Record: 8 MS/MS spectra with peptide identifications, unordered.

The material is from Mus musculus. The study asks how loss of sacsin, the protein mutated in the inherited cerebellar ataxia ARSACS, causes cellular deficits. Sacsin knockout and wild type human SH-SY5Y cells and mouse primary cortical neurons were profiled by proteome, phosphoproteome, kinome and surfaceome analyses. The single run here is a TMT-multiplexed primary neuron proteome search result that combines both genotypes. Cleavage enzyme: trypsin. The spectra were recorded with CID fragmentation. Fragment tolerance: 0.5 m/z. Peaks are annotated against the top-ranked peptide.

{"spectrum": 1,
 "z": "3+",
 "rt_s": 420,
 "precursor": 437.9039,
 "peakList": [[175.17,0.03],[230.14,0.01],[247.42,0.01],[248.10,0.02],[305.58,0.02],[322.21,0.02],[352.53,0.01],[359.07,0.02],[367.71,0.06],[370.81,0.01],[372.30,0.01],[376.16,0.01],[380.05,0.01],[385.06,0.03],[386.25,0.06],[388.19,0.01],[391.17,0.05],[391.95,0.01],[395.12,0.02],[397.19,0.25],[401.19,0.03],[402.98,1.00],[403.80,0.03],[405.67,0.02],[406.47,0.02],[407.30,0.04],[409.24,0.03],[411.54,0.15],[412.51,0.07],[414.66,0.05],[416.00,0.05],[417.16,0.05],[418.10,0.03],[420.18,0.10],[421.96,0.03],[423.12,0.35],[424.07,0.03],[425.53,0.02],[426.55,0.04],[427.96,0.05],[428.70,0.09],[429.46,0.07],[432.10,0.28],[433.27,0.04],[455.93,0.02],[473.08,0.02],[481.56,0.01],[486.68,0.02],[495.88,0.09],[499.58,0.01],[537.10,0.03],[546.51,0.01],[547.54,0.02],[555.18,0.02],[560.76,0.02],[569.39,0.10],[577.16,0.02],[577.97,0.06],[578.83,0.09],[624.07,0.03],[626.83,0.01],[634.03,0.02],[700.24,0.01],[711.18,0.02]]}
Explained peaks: y1 +R 175.17, y2 +F 322.21, y7²⁺ 420.18, b1 +(+229.16)-R 386.25, b7²⁺ 495.88, b8²⁺ +F 569.39, y7-H2O²⁺ or y7-NH3²⁺ 411.54, b6-H2O²⁺ or b6-NH3²⁺ 423.12
Possible peptides:
#1 (+229.16)-RSQSSSQFR, confident
Source protein: Serine/threonine-protein phosphatase 2A 56 kDa regulatory subunit epsilon isoform (Ppp2r5e, Q61151)

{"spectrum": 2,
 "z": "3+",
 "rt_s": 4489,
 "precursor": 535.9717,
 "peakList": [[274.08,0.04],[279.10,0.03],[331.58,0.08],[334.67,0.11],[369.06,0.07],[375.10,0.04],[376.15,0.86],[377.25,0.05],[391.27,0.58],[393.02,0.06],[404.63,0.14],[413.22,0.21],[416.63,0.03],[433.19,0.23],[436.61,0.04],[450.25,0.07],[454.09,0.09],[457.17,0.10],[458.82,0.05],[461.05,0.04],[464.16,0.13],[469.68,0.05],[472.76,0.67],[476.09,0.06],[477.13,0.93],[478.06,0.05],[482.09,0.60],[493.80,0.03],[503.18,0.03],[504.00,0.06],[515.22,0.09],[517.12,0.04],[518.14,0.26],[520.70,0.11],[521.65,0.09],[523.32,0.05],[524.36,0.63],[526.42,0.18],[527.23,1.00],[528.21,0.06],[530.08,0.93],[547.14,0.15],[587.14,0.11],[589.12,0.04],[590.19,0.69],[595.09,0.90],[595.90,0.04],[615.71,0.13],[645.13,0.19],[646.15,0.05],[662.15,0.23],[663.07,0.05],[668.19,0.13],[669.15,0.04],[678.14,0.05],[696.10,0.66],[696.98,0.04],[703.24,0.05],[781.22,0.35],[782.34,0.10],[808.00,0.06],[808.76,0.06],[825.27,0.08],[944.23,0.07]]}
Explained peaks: y1 +K(+229.16) 376.15, y2 +G 433.19, y3 +N 547.14, y3²⁺ 274.08, y4 +D 662.15, y4²⁺ 331.58, y5 +Y 825.27, y5²⁺ 413.22, y6²⁺ +L 469.68, y7²⁺ +N 527.23, b2 +(+229.16)-LN 457.17, b4 +PN 668.19, b4²⁺ 334.67, b5 +L 781.22, b5²⁺ 391.27, b6²⁺ +Y 472.76, b8²⁺ +DN 587.14, b9²⁺ +G 615.71, y4-NH3 645.13, y7-NH3²⁺ or y7-H2O²⁺ 518.14, y1+i 377.25, y4-NH3+i 646.15, y4+i 663.07, b4+i 669.15, b5+i 782.34
Possible peptides:
#1 (+229.16)-LNPNLYDNGK(+229.16), confident
Source protein: (E3-independent) E2 ubiquitin-conjugating enzyme UBE2O (Ube2o, Q6ZPJ3)

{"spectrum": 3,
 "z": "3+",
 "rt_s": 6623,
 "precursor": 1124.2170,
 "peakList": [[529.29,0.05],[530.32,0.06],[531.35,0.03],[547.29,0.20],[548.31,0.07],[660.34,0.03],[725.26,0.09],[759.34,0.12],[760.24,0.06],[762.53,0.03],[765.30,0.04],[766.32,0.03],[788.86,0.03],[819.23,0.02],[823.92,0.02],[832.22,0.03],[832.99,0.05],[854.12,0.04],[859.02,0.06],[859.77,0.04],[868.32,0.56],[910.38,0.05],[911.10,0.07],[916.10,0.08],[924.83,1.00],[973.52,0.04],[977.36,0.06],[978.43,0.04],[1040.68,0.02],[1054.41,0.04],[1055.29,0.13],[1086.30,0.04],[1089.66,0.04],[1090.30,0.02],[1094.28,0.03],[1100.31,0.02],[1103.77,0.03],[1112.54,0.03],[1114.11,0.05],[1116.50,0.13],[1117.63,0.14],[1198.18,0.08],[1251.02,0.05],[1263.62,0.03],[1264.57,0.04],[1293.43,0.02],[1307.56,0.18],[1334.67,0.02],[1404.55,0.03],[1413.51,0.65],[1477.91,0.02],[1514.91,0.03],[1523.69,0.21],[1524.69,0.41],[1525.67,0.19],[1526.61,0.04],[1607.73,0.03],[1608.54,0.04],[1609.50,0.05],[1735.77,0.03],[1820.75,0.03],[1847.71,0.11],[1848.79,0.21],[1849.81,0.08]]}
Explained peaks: y4 547.29, y6 +PD 759.34, y9 +PFI 1116.50, y10 +F 1263.62, y12 +PY 1523.69, b7 977.36, b10²⁺ +RGE 660.34, b11²⁺ +E 725.26, b12²⁺ +Q 788.86, b13²⁺ +S 832.22, b14²⁺ +A 868.32, b15 +I 1847.71, b15²⁺ 924.83, b17²⁺ +PY 1054.41, y4-H2O 529.29, y4+i 548.31, y6+i 760.24, b7+i 978.43
Possible peptides:
#1 (+229.16)-NSC(+57.02)ISGERGEEQSAIPYFPFIPDQPFR, probable
Source protein: Galectin-related protein (Lgalsl, Q8VED9)

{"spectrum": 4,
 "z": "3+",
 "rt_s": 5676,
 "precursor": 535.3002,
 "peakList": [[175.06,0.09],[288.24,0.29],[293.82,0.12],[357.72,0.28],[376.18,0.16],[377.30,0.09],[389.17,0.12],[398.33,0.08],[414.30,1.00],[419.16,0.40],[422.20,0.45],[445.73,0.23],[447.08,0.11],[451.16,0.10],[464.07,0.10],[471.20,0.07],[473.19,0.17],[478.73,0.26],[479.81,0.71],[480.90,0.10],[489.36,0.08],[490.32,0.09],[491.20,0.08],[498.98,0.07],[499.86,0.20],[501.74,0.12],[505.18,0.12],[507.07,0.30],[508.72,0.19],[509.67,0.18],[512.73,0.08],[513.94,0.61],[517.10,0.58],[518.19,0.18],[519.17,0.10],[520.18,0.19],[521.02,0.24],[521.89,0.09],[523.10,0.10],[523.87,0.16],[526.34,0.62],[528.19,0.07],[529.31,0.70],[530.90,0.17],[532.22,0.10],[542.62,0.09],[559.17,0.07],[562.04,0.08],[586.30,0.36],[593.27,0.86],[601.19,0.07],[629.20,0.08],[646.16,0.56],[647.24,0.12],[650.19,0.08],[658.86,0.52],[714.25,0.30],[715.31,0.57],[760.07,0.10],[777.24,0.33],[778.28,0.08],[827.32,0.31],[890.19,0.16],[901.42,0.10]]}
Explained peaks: y1 +R 175.06, y3 +ML 419.16, y4 +L 532.22, y5 +N 646.16, y6 +M 777.24, y6²⁺ 389.17, y7²⁺ +L 445.73, b3 +(+229.16)-GEG 473.19, b4 +L 586.30, b5 +Q 714.25, b6 +L 827.32, b6²⁺ 414.30, b7²⁺ +M 479.81, b9²⁺ +NL 593.27, b10²⁺ +M 658.86, b11²⁺ +L 715.31, y5-NH3 629.20, p-H2O³⁺ 529.31, y5+i 647.24, y6+i 778.28
Possible peptides:
#1 (+229.16)-GEGLQLMNLMLR, confident
Source protein: Beta-catenin-like protein 1 (Ctnnbl1, Q9CWL8)

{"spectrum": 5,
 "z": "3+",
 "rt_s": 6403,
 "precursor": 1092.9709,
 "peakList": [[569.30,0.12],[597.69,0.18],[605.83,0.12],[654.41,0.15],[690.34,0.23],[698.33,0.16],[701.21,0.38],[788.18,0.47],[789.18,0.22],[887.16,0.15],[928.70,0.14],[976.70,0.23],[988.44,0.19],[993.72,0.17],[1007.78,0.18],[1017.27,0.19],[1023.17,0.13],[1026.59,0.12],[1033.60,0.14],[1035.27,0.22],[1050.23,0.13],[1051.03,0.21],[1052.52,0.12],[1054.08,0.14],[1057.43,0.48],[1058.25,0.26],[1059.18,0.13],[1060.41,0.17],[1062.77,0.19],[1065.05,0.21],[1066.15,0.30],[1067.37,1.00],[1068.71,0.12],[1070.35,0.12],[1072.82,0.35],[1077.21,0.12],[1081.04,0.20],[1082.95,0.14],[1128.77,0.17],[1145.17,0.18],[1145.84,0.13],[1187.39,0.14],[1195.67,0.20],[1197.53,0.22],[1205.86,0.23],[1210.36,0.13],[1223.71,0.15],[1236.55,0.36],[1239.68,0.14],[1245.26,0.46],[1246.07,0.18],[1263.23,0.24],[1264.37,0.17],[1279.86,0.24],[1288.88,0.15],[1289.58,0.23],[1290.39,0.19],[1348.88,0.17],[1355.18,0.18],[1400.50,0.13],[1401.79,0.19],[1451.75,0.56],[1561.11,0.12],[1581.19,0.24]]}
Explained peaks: y4 701.21, y5 +S 788.18, y6 +V 887.16, y7 +T 988.44, y10 +HFQ 1400.50, b3 +(+229.16)-LLI 569.30, b4 +E 698.33, b18²⁺ 1007.78, b19²⁺ +F 1081.04, b20²⁺ +Q 1145.17, b21²⁺ +T 1195.67, b22²⁺ +V 1245.26, b23²⁺ +S 1288.88, b25²⁺ +PE 1401.79, b26²⁺ +V 1451.75, b11-H2O 1289.58, b22-NH3²⁺ or b22-H2O²⁺ 1236.55, y5+i 789.18, b11-H2O+i 1290.39
Possible peptides:
#1 (+229.16)-LLIEPTAGVALAAVLSQHFQTVSPEVK(+229.16), probable
Source protein: Serine racemase (Srr, Q9QZX7)

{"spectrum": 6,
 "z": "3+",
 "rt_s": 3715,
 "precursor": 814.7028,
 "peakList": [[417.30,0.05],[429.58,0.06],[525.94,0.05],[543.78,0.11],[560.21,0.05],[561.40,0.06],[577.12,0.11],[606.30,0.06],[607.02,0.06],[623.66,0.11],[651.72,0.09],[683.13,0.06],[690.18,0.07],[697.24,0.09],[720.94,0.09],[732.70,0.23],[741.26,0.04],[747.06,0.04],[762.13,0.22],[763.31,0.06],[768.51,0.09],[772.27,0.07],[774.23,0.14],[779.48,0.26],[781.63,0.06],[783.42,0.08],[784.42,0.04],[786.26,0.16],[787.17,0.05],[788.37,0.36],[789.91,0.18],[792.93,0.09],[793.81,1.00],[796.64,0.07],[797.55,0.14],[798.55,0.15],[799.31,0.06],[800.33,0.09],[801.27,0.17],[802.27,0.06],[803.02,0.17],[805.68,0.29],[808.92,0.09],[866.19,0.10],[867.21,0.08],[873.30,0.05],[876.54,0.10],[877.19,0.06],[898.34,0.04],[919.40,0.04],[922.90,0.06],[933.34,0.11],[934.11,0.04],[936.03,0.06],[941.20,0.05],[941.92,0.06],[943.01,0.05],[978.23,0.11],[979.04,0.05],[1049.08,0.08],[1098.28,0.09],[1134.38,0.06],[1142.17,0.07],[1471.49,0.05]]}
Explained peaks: y4 577.12, y5 +L 690.18, y7 +C(+57.02)Q 978.23, y11 1471.49, y12²⁺ +L 792.93, b5²⁺ 429.58, b7²⁺ +LD 543.78, b8²⁺ +C(+57.02) 623.66, b9²⁺ +F 697.24, b10²⁺ +A 732.70, b13²⁺ +C(+57.02)QL 933.34, b16²⁺ +C(+57.02)NQ 1134.38, y6-H2O 800.33, y6-NH3 801.27, p-H2O³⁺ 808.92, y6-NH3+i 802.27, y7+i 979.04
Possible peptides:
#1 (+229.16)-DNVYHLDC(+57.02)FAC(+57.02)QLC(+57.02)NQR, confident

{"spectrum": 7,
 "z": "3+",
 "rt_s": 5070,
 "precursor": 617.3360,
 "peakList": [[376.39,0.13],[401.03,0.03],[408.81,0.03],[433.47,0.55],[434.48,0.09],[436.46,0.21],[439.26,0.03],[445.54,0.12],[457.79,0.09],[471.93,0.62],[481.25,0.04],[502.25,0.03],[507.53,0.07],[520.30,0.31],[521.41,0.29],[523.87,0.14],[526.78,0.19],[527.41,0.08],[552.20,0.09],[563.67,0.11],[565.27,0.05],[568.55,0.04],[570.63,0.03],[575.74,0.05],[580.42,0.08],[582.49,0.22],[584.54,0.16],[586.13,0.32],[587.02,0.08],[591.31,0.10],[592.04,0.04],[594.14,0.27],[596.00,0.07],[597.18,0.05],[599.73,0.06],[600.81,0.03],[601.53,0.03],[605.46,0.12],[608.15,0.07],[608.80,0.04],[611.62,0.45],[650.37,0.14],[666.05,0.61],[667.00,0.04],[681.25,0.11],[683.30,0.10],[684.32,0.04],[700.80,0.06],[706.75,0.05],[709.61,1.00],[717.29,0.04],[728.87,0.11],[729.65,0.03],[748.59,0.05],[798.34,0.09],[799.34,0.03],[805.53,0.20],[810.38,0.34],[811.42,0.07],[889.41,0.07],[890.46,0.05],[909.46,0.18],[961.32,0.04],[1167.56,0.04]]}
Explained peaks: y1 +K(+229.16) 376.39, y2 +G 433.47, y3 +S 520.30, y4 +Y 683.30, y5 +D 798.34, y6²⁺ +Y 481.25, b7²⁺ 445.54, b8²⁺ +Y 526.78, b9 +D 1167.56, b9²⁺ 584.54, b10²⁺ +Y 666.05, b11²⁺ +S 709.61, b7-H2O²⁺ 436.46, b12-H2O²⁺ 728.87, p-H2O³⁺ 611.62, y2+i 434.48, y4+i 684.32, y5+i 799.34
Possible peptides:
#1 (+229.16)-LTSSVTAYDYSGK(+229.16), confident
Source protein: Cytochrome c oxidase subunit 7A2-like, mitochondrial (Cox7a2l, Q61387)

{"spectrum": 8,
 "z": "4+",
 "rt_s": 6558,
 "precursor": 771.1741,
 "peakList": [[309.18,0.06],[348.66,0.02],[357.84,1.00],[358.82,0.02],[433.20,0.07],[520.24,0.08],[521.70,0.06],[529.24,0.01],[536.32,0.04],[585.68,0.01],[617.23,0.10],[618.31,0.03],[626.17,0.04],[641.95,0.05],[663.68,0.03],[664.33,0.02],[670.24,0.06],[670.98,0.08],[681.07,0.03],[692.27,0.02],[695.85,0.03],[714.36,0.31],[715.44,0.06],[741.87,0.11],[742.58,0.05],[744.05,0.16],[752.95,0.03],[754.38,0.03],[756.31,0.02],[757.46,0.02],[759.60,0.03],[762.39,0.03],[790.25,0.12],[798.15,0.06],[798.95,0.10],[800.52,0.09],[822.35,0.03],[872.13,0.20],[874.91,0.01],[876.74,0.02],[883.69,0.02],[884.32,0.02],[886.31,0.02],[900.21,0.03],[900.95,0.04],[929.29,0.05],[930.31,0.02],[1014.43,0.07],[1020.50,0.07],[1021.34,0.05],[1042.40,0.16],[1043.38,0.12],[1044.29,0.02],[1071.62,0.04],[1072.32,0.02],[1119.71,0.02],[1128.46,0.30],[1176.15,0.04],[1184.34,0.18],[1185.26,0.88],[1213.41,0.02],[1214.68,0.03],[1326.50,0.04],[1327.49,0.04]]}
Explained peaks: y2 +GK(+229.16) 433.20, y3 +S 520.24, y4 +P 617.23, y4²⁺ 309.18, y5 +P 714.36, y5²⁺ 357.84, y10²⁺ 641.95, y11²⁺ +G 670.24, y12²⁺ +F 744.05, y13²⁺ +L 800.52, y17²⁺ 1020.50, b3 +(+229.16)-AEV 529.24, b7 929.29, b8 +L 1042.40, b12²⁺ 741.87, b14²⁺ +LF 872.13, b18²⁺ 1071.62, b19²⁺ +L 1128.46, b20²⁺ +L 1184.34, y4+i 618.31, y5+i 715.44, b7+i 930.31, b8+i 1043.38
Possible peptides:
#1 (+229.16)-AEVLDDGLPEDVLFGNLDLLPPSGK(+229.16), confident
Source protein: Cell cycle and apoptosis regulator protein 2 (Ccar2, Q8VDP4)